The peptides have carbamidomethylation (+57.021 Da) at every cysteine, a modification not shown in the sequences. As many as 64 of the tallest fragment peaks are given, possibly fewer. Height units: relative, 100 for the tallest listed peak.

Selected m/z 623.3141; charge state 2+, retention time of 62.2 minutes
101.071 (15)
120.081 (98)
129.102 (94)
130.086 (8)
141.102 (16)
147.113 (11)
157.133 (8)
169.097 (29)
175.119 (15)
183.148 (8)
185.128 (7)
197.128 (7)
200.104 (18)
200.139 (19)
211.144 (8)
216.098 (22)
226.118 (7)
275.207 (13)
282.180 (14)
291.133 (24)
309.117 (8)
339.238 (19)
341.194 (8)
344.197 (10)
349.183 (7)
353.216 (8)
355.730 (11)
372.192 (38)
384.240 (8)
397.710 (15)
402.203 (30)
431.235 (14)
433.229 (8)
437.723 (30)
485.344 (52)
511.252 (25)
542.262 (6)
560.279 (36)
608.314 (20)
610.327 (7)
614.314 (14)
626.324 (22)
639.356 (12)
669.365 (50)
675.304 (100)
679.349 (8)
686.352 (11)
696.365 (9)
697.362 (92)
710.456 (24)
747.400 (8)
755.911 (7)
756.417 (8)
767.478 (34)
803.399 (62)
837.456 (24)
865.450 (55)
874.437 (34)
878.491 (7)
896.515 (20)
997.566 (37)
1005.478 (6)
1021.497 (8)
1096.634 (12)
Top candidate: [-17.0265]-QLFAKDEQQR
ID confidence: 99%
Other candidates: -
PTMs: cyclisation to pyroglutamate on the N-terminus | Monoisotopic mass: 1244.6150 Da | Explained intensity: 38% | Backbone bonds with an ion: 7 of 9 | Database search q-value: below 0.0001 | Protein match: Complex I assembly factor TIMMDC1, mitochondrial (Timmdc1, Q8BUY5) | Neutral mass: 1244.614 Da | Residues whose order the peaks leave open: Q1-L2
Matched peaks: 175.119 = y1, 431.235 = y3, 560.279 = y4, 675.304 = y5, 803.399 = y6, 402.203 = y6^2, 874.437 = y7, 437.723 = y7^2, 1021.497 = y8, 511.252 = y8^2, 372.192 = b3, 686.352 = b6, 542.262 = y4-18, 197.128 = a2, 344.197 = a3, 614.314 = precursor-18^2, 101.071 = immonium Q, 120.081 = immonium F
Further peaks fit a co-eluting peptide: SPRPTSAPAIAQSQVTEGPGAPIKK, 4+, precursor 622.84. Ions: 147.113 = y1, 275.207 = y2, 341.194 = b3, 485.344 = y4, 626.324 = b6, 697.362 = b7, 710.456 = y7, 767.478 = y8, 865.450 = b9, 896.515 = y9, 997.566 = y10, 1096.634 = y11

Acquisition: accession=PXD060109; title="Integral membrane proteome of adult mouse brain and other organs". The biological material was derived from Mus musculus. The proteins had been digested by trypsin.